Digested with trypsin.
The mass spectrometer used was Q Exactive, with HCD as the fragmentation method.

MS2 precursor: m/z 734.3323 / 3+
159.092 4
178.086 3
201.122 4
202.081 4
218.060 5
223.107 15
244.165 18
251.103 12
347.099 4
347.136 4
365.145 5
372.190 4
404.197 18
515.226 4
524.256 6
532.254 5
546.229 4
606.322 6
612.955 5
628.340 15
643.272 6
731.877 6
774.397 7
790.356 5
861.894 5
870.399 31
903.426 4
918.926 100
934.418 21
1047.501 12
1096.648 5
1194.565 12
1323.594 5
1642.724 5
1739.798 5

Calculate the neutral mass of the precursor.
Taking the proton mass 1.00728 off the m/z and then multiplying by 3 gives 2199.975 Da.

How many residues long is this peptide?
The peptide is 17 residues long.

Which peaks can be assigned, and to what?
{"int SN": 202.081, "a2": 223.107, "y2": 244.165, "b2": 251.103, "b3-H2O": 347.136, "b3": 365.145, "y3": 404.197, "y4-NH3": 515.226, "y7(2+)": 524.256, "y4": 532.254, "y14(3+)": 612.955, "int PPSMTE": 643.272, "y5": 774.397, "y13-NH3(2+)": 861.894, "y13(2+)": 870.399, "y14(2+)": 918.926, "y6": 934.418, "y7": 1047.501, "y8": 1194.565, "y12": 1642.724, "y13": 1739.798}

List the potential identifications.
  YSNPPSMTEFLC(+57.02)K(+114.04)QC(+57.02)PK - almost certain, 99%